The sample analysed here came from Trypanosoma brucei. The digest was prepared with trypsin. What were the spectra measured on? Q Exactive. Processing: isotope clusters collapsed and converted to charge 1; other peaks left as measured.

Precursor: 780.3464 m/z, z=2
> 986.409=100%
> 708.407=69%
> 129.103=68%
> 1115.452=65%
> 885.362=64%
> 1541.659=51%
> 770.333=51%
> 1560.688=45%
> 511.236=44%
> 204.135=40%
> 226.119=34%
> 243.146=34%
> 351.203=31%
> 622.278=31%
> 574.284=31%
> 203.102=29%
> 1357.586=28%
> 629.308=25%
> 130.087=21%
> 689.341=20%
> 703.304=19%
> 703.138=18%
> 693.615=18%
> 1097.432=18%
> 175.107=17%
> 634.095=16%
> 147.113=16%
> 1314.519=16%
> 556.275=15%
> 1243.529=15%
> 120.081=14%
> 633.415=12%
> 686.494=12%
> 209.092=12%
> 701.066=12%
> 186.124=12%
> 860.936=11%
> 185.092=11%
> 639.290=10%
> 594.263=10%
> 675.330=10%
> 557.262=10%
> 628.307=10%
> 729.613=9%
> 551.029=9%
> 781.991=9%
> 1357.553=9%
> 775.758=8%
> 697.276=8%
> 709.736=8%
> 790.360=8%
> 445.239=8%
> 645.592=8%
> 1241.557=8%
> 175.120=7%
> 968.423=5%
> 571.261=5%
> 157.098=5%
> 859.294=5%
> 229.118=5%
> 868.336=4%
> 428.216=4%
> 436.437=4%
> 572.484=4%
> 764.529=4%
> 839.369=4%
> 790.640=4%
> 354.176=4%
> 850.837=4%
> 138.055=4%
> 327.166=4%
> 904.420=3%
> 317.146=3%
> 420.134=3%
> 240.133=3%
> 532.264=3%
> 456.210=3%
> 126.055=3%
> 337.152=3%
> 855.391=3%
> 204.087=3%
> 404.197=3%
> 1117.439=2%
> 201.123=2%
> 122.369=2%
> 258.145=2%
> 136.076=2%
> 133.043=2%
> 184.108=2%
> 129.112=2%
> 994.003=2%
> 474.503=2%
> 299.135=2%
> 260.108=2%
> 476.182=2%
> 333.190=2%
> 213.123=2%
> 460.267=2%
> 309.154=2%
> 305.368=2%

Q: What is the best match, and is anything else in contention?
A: TTNKETN(deam)MQC(cam)FGK
Match confidence: firm, 99%

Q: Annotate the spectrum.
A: 147.11 = y1, 204.14 = y2, 351.20 = y3, 511.24 = y4, 639.29 = y5, 770.33 = y6, 885.36 = y7, 986.41 = y8, 1115.45 = y9, 622.28 = y10++, 1357.59 = y11, 203.10 = b2, 317.15 = b3, 445.24 = b4, 574.28 = b5, 675.33 = b6, 790.36 = b7, 129.10 = y1-H2O, 130.09 = y1-NH3, 186.12 = y2-H2O, 333.19 = y3-H2O, 868.34 = y7-NH3, 1097.43 = y9-H2O, 185.09 = b2-H2O, 299.14 = b3-H2O, 428.22 = b4-NH3, 556.28 = b5-H2O, 557.26 = b5-NH3, 175.11 = a2, 240.13 = KE-H2O internal, 243.15 = NK internal, 258.15 = KE internal, 260.11 = MQ internal, 476.18 = TN(deam)MQ internal, 120.08 = immonium F, 133.04 = immonium C(cam)

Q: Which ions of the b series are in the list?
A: b2, b3, b4, b5, b6 and b7.

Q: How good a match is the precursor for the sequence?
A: Error +1.7 ppm vs. calculated m/z 780.3451.